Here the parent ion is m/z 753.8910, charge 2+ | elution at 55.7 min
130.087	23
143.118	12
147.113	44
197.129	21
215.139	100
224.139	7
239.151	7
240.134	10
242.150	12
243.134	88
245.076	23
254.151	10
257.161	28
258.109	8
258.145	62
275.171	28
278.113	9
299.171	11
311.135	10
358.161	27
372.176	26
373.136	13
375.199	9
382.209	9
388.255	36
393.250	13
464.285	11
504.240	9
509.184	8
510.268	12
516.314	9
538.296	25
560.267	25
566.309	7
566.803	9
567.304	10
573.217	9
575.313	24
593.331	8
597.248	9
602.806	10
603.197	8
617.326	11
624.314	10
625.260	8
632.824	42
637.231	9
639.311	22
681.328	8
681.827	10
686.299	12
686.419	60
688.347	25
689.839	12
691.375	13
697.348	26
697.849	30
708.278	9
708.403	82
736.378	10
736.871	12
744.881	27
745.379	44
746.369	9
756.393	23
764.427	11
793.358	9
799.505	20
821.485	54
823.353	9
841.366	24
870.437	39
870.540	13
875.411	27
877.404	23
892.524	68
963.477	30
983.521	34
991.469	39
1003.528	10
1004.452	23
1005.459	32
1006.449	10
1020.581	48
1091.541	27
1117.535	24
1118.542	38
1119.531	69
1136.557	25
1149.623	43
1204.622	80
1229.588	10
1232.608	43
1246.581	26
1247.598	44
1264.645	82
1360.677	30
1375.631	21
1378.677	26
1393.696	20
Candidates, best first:
- IEDEQAIGIQLQK, carrying a sodium ion in place of a proton (+21.982 Da) at an undetermined site	0.90
Protein match: Myosin-2 (Myh2, G3UW82) | Position in protein: 1101-1113 | Taxon: Mus musculus | Neutral mass: 1505.767 Da
Fragment matches: y1-NH3 = 130.087; y1 = 147.113; a2 = 215.139; internal IQ = 242.150; b2 = 243.134; internal ED = 245.076; y2-H2O = 257.161; y2-NH3 = 258.145; y2 = 275.171; internal GIQ = 299.171; b3 = 358.161; y3 = 388.255; b4 = 509.184; y4 = 516.314; y10-H2O++ = 566.309; y10-NH3++ = 566.803; y10-NH3++ iso1 = 567.304; y10++ = 575.313; y11-NH3++ = 624.314; y11++ = 632.824; y6 = 686.419; y12-H2O++ = 688.347; y12++ = 697.348; y12++ iso1 = 697.849; b6 = 708.278; parent-H2O++ = 744.881; parent-NH3++ = 745.379; y7 = 799.505; y8 = 870.540; a9 = 963.477; b9 = 991.469; b10 = 1119.531; y10 = 1149.623; a11 = 1204.622; b11 = 1232.608; y11 = 1264.645; b12 = 1360.677; y12 = 1393.696

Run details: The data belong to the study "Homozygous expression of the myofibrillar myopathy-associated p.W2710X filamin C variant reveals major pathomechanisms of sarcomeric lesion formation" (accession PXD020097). Biological source: Mus musculus. Conditions of this sample: material: soleus muscle fiber sarcoplasm, laser-microdissected; extract: tryptic digest. Cleaved with trypsin. Mass spectrometer used: Q Exactive.